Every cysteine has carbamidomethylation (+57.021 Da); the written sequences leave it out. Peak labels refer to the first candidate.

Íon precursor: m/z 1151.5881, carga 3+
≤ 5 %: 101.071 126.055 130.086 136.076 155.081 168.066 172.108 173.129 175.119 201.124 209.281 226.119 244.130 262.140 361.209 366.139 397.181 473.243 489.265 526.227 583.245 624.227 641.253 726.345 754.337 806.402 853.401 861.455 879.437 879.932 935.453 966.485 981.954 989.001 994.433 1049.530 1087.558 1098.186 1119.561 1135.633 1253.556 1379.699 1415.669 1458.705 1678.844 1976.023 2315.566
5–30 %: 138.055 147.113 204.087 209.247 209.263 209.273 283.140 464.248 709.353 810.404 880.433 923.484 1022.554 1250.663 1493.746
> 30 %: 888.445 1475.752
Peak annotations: 147.11 y1, 262.14 y2, 361.21 y3, 489.27 y4, 709.35 y6, 810.40 y7, 923.48 y8, 1022.55 y9, 1135.63 y10, 1250.66 y11, 1379.70 y12, 1493.75 y13, 1678.84 y15, 888.45 y16(2+), 130.09 y1-NH3, 244.13 y2-H2O, 1475.75 y13-H2O, 879.44 y16-H2O(2+), 879.93 y16-NH3(2+), 397.18 b4-H2O, 155.08 int(PG), 173.13 int(SL-CO), 201.12 int(SL), 283.14 int(PGQ), 526.23 int(PGQNE), 641.25 int(PGQNED), 101.07 Imm-Q, 136.08 Imm-Y, 880.43 y16-NH3(2+) iso1
Peptide candidates:
1. GDNKYM(ox)HLKVFKSLPGQNEDLVLTGYQVDK (0.99)
Mods: oxidation on M6; Formula: C154H242N40O48S; Monoisotopic mass: 3451.7446 Da; Matched intensity: 74%; From protein: Cystatin-A (CSTA, P01040); Protein's organism: Homo sapiens; Measured neutral mass: 3451.742 Da

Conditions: Sample from Homo sapiens. Sample details: material: stimulated saliva; extract: LysC and trypsin digest; method: nano-LC C18 reversed phase, Q Exactive HF, top12 DDA HCD. Acquired with HCD fragmentation.